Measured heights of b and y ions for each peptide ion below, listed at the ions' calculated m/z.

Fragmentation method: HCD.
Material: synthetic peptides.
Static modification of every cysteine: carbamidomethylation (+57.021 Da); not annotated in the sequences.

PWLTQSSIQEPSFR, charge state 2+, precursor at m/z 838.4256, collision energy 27
175.12	7	y1
284.14	100	b2
322.19	2	y2
397.22	44	b3
409.22	2	y3
498.27	16	b4
506.27	51	y4
626.33	11	b5
635.31	19	y5
640.32	2	y11 2+
696.86	2	y12 2+
713.36	7	b6
763.37	26	y6
789.90	11	y13 2+
800.39	5	b7
876.46	15	y7
913.48	2	b8
963.49	26	y8
1041.54	4	b9
1050.52	49	y9
1170.58	7	b10
1178.58	29	y10
1279.63	58	y11
1392.71	46	y12

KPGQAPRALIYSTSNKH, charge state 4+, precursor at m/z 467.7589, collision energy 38
156.08	100	y1
226.15	8	b2
283.18	1	b3
284.17	12	y2
293.65	5	y5 2+
337.17	3	y6 2+
368.22	4	b7 2+
398.21	7	y3
403.74	12	b8 2+
411.24	1	b4
418.70	1	y7 2+
460.28	65	b9 2+
482.27	1	b5
485.25	18	y4
516.82	43	b10 2+
580.64	1	y16 3+
586.29	11	y5
598.35	7	b11 2+
641.87	2	b12 2+
673.33	13	y6
693.88	2	y12 2+
729.40	2	y13 2+
821.94	3	y15 2+
836.39	4	y7
919.55	7	b9
1032.63	3	b10

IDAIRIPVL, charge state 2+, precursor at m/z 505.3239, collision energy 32
132.10	20	y1
229.12	45	b2
231.17	2	y2
285.17	5	b5 2+
300.16	12	b3
328.22	16	y3
341.72	14	b6 2+
390.24	16	b7 2+
413.24	1	b4
439.78	1	b8 2+
441.31	3	y4
569.34	41	b5
597.41	18	y5
682.42	49	b6
710.49	21	y6
779.48	1	b7
781.53	99	y7
878.55	30	b8
896.56	100	y8

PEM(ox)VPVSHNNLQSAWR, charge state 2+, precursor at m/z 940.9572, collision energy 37
175.12	11	y1
227.10	45	b2
374.14	69	b3
473.21	7	b4
519.27	6	y4
704.86	22	y12 2+
874.45	9	y7
988.50	20	y8
1125.55	20	y9
1212.59	23	y10
1408.71	100	y12

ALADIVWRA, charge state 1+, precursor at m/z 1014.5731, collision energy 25
371.19	6	b4
484.28	10	b5
531.30	5	y4
583.34	18	b6
644.39	100	y5
759.41	5	y6
925.53	20	b8
943.54	34	y8

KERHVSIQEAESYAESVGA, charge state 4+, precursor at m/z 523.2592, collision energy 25
147.08	100	y2
246.14	6	y3
258.14	4	b2
326.85	2	b8 3+
333.18	4	y4
369.87	9	b9 3+
393.55	7	b10 3+
436.56	5	b11 3+
462.22	2	y5
465.57	8	b12 3+
489.78	12	b8 2+
533.26	4	y6
543.61	11	b14 3+
554.30	41	b9 2+
586.62	9	b15 3+
589.82	29	b10 2+
615.63	14	b16 3+
650.37	5	b5
654.34	30	b11 2+
696.32	2	y7
697.85	27	b12 2+
779.39	28	b13 2+
814.90	23	b14 2+
879.43	17	b15 2+
922.94	20	b16 2+

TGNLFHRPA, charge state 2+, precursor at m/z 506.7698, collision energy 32
159.08	17	b2
187.11	31	y2
240.64	5	y4 2+
273.12	62	b3
314.17	9	y5 2+
343.21	33	y3
370.71	11	y6 2+
386.20	13	b4
413.72	7	b7 2+
427.74	16	y7 2+
456.25	22	y8 2+
480.27	86	y4
533.27	4	b5
627.34	100	y5
670.33	6	b6
740.42	29	y6
826.43	13	b7
854.46	13	y7
911.48	6	y8

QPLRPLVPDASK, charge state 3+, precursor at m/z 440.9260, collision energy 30
147.11	25	y1
226.12	1	b2
234.14	23	y2
259.13	42	y5 2+
305.18	39	y3
413.74	1	y8 2+
420.21	18	y4
451.28	1	b8 2+
491.79	6	y9 2+
517.26	100	y5
544.32	1	b10 2+
548.33	8	y10 2+
587.83	11	b11 2+
596.86	5	y11 2+
616.33	7	y6
826.47	3	y8

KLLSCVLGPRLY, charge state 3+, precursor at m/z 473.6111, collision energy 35
182.08	5	y1
242.19	1	b2
274.66	8	y4 2+
295.17	1	y2
301.67	1	b5 2+
303.17	3	y5 2+
351.20	1	b6 2+
355.27	6	b3
359.72	2	y6 2+
436.26	1	b8 2+
442.30	5	b4
451.27	3	y3
548.32	35	y4
562.83	1	b10 2+
589.32	1	y10 2+
602.33	38	b5
605.34	100	y5
619.38	1	b11 2+
701.40	32	b6
718.42	46	y6
814.49	1	b7
817.49	2	y7

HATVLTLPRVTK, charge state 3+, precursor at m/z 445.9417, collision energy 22
147.11	12	y1
209.10	19	b2
248.16	2	y2
261.66	2	b5 2+
300.70	18	y5 2+
310.15	2	b3
312.18	11	b6 2+
357.24	5	y6 2+
368.72	2	b7 2+
407.76	6	y7 2+
409.22	17	b4
464.30	7	y8 2+
495.30	4	b9 2+
513.84	2	y9 2+
522.30	17	b5
544.83	4	b10 2+
564.36	32	y10 2+
595.36	23	b11 2+
599.88	25	y11 2+
600.38	100	y5
623.35	32	b6
713.47	10	y6
736.44	3	b7
814.51	14	y7
927.60	2	y8

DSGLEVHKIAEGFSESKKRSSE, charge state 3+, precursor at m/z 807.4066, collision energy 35
148.06	15	y1
203.07	38	b2
235.09	4	y2
260.09	80	b3
367.71	9	y6 2+
373.17	67	b4
411.23	58	y7 2+
475.75	17	y8 2+
478.23	51	y4
490.26	7	b9 2+
502.21	58	b5
519.26	56	y9 2+
525.78	5	b10 2+
590.30	4	b11 2+
592.80	25	y10 2+
601.28	15	b6
606.32	88	y5
618.81	8	b12 2+
621.31	56	y11 2+
685.83	20	y12 2+
692.35	5	b13 2+
721.35	66	y13 2+
734.42	47	y6
738.34	29	b7
777.89	73	y14 2+
821.45	100	y7
841.94	96	y15 2+
866.44	29	b8
910.47	100	y16 2+
950.49	41	y8
960.00	33	y17 2+
979.52	14	b9
1024.52	34	y18 2+
1037.52	80	y9
1050.56	8	b10
1109.58	9	y20 2+
1179.60	7	b11
1184.59	12	y10
1236.62	6	b12
1241.61	35	y11
1370.65	14	y12
1441.69	22	y13
1554.78	6	y14

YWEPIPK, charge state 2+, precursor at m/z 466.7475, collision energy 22
147.11	3	y1
244.17	54	y2
350.15	66	b2
357.25	2	y3
385.22	7	y6 2+
454.30	47	y4
479.19	18	b3
576.25	4	b4
583.34	100	y5
689.33	9	b5
769.42	58	y6
786.38	2	b6